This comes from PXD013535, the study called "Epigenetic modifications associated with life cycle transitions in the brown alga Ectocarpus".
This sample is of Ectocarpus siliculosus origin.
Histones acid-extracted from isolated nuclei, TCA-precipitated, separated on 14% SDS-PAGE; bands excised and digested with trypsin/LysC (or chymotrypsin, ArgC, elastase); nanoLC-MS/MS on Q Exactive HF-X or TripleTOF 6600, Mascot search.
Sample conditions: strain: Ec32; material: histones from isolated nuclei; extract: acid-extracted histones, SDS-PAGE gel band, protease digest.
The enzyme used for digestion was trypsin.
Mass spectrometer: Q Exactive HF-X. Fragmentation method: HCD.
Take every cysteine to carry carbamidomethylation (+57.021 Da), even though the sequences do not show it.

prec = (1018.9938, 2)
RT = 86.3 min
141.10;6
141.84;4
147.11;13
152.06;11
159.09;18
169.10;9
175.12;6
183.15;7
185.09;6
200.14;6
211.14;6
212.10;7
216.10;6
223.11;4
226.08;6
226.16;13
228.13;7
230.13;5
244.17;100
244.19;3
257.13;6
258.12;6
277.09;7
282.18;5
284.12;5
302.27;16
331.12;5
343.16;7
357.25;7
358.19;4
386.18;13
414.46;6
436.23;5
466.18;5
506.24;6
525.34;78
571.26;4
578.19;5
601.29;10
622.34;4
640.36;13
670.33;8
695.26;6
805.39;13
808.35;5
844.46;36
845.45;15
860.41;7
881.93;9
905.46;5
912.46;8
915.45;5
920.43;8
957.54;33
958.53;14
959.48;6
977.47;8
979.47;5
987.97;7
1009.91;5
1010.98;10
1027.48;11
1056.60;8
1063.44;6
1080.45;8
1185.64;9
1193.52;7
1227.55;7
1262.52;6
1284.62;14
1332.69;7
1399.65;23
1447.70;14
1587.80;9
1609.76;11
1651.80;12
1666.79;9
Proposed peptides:
1. WAQGFDM(+15.99)EVIGFDPALPK [99%]
Modifications: oxidation on M7
Chemical formula: C95H137N21O27S
Mass error: +0.8 ppm
Intensity explained: 57%
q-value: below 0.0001
Protein: D-3-phosphoglycerate dehydrogenase (PGDH, D7FJJ0)
Residues: 239-256
Order not shown by the fragments: W1-A2, G4-F5, G11-F12, P14-A15
Peak assignments: [(244.17, "y2+"), (525.34, "y5+"), (844.46, "y8+"), (957.54, "y9+"), (159.09, "immonium W"), (1447.70, "y13+"), (640.36, "y6+"), (386.18, "b3+"), (147.11, "y1+"), (226.16, "y2-H2O+"), (1651.80, "y15+"), (881.93, "y16-NH3++"), (169.10, "internal PA"), (1185.64, "y11+"), (1587.80, "y15-CH4SO+"), (1080.45, "b9+"), (1056.60, "y10+"), (357.25, "y3+"), (183.15, "internal LP-CO"), (277.09, "internal M(+15.99)E"), (1332.69, "y12+"), (1193.52, "b10+"), (141.10, "internal PA-CO"), (257.13, "internal AQG"), (258.12, "b2+"), (211.14, "internal LP"), (284.12, "internal DPA"), (230.13, "a2+"), (282.18, "internal PAL"), (622.34, "y6-H2O+"), (358.19, "a3+")]